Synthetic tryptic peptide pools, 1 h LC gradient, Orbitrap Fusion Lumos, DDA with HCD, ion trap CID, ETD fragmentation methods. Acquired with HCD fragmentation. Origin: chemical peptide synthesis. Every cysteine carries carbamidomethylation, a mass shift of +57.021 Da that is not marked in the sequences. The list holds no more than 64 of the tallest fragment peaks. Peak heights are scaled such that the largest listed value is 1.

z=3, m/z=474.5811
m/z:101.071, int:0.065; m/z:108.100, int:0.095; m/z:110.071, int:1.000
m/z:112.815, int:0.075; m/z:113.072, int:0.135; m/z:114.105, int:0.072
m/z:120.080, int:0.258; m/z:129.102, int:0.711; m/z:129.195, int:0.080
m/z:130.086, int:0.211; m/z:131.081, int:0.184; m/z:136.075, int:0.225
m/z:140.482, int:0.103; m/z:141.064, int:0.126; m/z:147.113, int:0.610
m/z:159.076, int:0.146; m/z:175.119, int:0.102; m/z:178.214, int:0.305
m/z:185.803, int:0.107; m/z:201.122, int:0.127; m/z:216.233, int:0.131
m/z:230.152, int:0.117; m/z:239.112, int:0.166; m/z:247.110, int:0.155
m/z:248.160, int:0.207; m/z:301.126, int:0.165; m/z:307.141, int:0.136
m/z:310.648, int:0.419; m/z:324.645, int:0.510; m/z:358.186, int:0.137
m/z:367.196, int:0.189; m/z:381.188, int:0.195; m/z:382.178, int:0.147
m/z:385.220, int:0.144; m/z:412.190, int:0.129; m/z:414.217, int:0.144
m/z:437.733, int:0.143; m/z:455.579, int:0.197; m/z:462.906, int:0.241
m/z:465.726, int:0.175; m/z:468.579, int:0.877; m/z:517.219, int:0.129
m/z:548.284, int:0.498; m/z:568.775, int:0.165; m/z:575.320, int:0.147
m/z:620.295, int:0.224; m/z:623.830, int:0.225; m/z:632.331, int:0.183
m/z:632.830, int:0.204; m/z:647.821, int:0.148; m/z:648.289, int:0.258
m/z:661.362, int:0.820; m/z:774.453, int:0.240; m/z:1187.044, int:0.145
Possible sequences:
#1 GTNHTHLLYHTK: 99%
Mods: none
Molecular formula: C63H96N20O18
Mass error: +0.2 ppm
Matched intensity: 70%
Bond coverage: 9 of 11
Cleavage: one end was not made by the enzyme
Peak identities: 110.071 [H immonium], 129.102 [y1-18], 130.086 [y1-17], 131.081 [a2], 136.075 [Y immonium], 141.064 [b2-18], 147.113 [y1], 159.076 [b2], 230.152 [y2-18], 239.112 [int HT], 247.110 [b5-18^2], 248.160 [y2], 301.126 [int YH], 324.645 [b6^2], 381.188 [b7^2], 385.220 [y3], 414.217 [int LYH], 437.733 [b8^2], 455.579 [y11^3], 468.579 [parent-18^3], 548.284 [y4], 575.320 [y9^2], 620.295 [a6], 623.830 [y10-17^2], 632.331 [y10^2], 632.830 [y10^2 isotope], 648.289 [b6], 661.362 [y5], 774.453 [y6]